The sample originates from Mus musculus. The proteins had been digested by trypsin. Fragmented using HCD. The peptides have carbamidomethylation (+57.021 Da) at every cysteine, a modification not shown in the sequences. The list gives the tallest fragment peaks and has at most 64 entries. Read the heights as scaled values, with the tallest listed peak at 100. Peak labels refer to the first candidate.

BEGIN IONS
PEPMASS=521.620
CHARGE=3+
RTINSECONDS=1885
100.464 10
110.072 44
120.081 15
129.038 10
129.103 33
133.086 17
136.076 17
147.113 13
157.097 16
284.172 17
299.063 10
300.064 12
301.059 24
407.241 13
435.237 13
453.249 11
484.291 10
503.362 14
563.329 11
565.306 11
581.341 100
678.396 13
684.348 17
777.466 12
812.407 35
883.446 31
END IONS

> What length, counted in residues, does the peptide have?
A total of 13 residues.

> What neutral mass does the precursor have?
It is 1561.838 Da, since (m/z − 1.00728) × 3 gives that value.

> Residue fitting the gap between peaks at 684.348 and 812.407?
Gap: 128.059 | Match: glutamine (Q) | Residue mass: 128.059

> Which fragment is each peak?
581.341 y5 | 110.072 immonium H | 812.407 b6 | 129.103 a1 | 883.446 b7 | 684.348 b5 | 284.172 y2 | 136.076 immonium Y | 157.097 b1 | 435.237 int. PSLH | 147.113 y1 | 563.329 y5-H2O | 484.291 y4

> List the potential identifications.
(+43.01)-LLNHYQAVPSLHK
P(correct): 0.85